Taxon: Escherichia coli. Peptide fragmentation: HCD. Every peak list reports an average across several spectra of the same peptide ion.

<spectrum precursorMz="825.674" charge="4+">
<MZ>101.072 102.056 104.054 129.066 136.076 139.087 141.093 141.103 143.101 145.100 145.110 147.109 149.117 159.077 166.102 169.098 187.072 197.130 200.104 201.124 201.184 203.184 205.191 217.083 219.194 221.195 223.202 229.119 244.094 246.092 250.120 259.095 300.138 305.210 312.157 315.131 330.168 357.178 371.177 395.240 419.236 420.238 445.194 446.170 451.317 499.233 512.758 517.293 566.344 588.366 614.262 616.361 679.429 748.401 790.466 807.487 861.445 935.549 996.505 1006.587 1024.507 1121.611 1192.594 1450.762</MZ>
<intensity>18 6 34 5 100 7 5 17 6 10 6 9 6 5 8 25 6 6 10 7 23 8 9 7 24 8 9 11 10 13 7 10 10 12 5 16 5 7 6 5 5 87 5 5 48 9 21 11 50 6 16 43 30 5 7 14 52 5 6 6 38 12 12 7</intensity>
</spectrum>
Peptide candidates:
  (+304.21)-DPVMNYPAMAQDLVDTLDAQQIDK(+304.21) (almost certain, 99%)
Modifications: an iTRAQ 8-plex tag on the N-terminus and an iTRAQ 8-plex tag on K24 | Share of listed intensity explained: 80% | Bonds covered: 14 of 23 | Protein: Esterase YbfF (ybfF, P75736)
Peak assignments: 101.072: immonium Q, 104.054: immonium M, 136.076: immonium Y, 141.103: internal-PA-CO, 159.077: internal-DA-CO, 169.098: internal-PA, 187.072: internal-DA, 197.130: internal-PV, 200.104: internal-AQ, 201.124: internal-DL-CO, 217.083: internal-DT, 229.119: internal-DL, 244.094: internal-QD, 246.092: internal-MN, 300.138: internal-PAM, 305.210: intact tag, 312.157: internal-DTL-H2O, 315.131: internal-AQD, 330.168: internal-DTL, 357.178: internal-QDL, 371.177: internal-PAMA, 395.240: y4-H2O++, 420.238: b1, 445.194: internal-DTLD, 446.170: internal-MAQD, 451.317: y1, 499.233: internal-PAMAQ, 517.293: b2, 566.344: y2, 588.366: a3, 614.262: internal-PAMAQD, 616.361: b3, 679.429: y3, 790.466: y4-NH3, 807.487: y4, 861.445: b5, 935.549: y5, 996.505: a6, 1006.587: y6, 1024.507: b6, 1121.611: y7, 1192.594: b8, 1450.762: y10